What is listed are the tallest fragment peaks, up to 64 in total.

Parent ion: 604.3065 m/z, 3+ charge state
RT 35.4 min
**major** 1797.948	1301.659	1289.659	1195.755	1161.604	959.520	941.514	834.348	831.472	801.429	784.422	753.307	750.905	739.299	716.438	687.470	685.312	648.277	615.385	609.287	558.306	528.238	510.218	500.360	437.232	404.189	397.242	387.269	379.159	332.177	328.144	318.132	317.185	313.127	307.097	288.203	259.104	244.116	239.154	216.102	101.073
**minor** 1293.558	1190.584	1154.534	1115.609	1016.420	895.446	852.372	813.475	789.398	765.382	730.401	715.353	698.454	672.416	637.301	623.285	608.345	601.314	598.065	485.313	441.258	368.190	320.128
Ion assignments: 288.20 y2, 387.27 y3, 500.36 y4, 615.39 y5, 716.44 y6, 831.47 y7, 959.52 y8, 1115.61 y10, 558.31 y10++, 1301.66 y11, 216.10 b2, 379.16 b3, 510.22 b4, 753.31 b6, 852.37 b7, 813.48 y7-H2O, 941.51 y8-H2O, 789.40 y13-H2O++, 834.35 b7-H2O, 1293.56 b11-H2O, 318.13 MW internal, 101.07 immonium Q
Sequences that fit:
- SQYMWGVQDTDLVLR (prob. 0.99)
Mods: none | Error: +14.2 ppm | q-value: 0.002 | Species: Homo sapiens | Measured neutral mass: 1809.898 Da | Residues whose order the peaks leave open: S1-Q2, L14-R15

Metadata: The specimen is from Homo sapiens. Experimental condition: run type: fraction series; strain: IHW09063; material: HLA-homozygous B lymphoblastoid cells; medium: RPMI with 15% fetal bovine serum and sodium pyruvate; extract: HLA-DQ-bound peptides (SPVL3 antibody affinity eluate); fraction: RP-HPLC fraction 24. Digestion: none; peptides measured without protease treatment. What were the spectra measured on? TripleTOF 5600.